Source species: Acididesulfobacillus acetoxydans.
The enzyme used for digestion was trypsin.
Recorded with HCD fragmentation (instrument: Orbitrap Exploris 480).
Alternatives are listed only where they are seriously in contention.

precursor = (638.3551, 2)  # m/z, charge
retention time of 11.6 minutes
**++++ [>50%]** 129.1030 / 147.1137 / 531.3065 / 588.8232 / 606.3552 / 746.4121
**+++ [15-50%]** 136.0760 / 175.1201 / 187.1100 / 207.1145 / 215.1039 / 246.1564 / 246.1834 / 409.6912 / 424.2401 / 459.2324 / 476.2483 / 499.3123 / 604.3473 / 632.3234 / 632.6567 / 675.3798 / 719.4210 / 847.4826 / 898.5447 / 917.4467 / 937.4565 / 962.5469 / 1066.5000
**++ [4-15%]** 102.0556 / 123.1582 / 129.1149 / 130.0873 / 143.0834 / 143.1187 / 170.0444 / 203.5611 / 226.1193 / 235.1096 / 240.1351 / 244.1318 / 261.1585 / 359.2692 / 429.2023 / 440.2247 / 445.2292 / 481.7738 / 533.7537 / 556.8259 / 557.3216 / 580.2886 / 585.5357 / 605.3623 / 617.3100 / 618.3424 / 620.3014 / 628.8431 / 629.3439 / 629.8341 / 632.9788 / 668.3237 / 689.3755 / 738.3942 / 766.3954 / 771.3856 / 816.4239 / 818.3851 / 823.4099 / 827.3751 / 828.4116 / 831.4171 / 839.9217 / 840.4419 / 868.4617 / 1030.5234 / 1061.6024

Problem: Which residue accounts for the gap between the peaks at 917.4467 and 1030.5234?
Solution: The spacing of 113.0767 matches leucine or isoleucine (L/I), whose residue mass is 113.0841.

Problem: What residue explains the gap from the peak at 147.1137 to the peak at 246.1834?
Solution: The distance between the peaks is 99.0697, which fits the residue mass of valine (V), 99.0684.

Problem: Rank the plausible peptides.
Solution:
1. VDVDKNM[Oxidation]VLVK, probability 0.99

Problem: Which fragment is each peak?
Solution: y1 = 147.11, y2 = 246.18, y3 = 359.27, y5 = 605.36, y6 = 719.42, y8 = 962.55, y8 2+ = 481.77, y9 = 1061.60, y9 2+ = 531.31, y10 2+ = 588.82, b2 = 215.10, b4 = 429.20, b7 = 818.39, b7 2+ = 409.69, b8 = 917.45, b8 2+ = 459.23, b9 = 1030.52, y1-H2O = 129.10, y1-NH3 = 130.09, y8-CH4SO = 898.54, y9-CH4SO 2+ = 499.31, y10-CH4SO 2+ = 556.83, a2 = 187.11, prec-CH4SO 2+ = 606.36, prec-H2O 2+ = 629.34, prec-NH3 2+ = 629.83

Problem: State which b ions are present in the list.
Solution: b2, b4, b7, b8 and b9.